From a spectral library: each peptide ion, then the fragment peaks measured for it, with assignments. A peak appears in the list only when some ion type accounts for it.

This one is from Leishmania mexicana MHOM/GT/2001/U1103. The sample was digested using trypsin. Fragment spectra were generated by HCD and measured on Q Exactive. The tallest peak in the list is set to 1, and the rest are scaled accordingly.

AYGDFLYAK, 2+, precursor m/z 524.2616
813.413=0.270 y7
756.396=0.048 y6
667.311=0.026 b6
641.366=0.111 y5
639.316=0.025 a6
554.224=0.022 b5
494.298=0.098 y4
483.189=0.038 int YGDF
433.208=0.172 int GDFL
424.224=0.042 int FLY
407.157=0.031 b4
381.213=0.372 y3
376.188=0.065 int DFL
336.119=0.116 int YGD
320.124=0.542 int GDF
292.129=0.070 b3
277.155=0.060 int LY
274.121=0.036 b3-18
263.103=0.088 int DF
261.160=0.106 int FL
249.160=0.049 int LY-28
235.108=0.181 b2
233.165=0.094 int FL-28
221.092=0.033 int YG
218.150=0.221 y2
207.113=1.000 a2
201.123=0.056 y2-17
200.139=0.059 y2-18
193.097=0.035 int YG-28
Match confidence: almost certain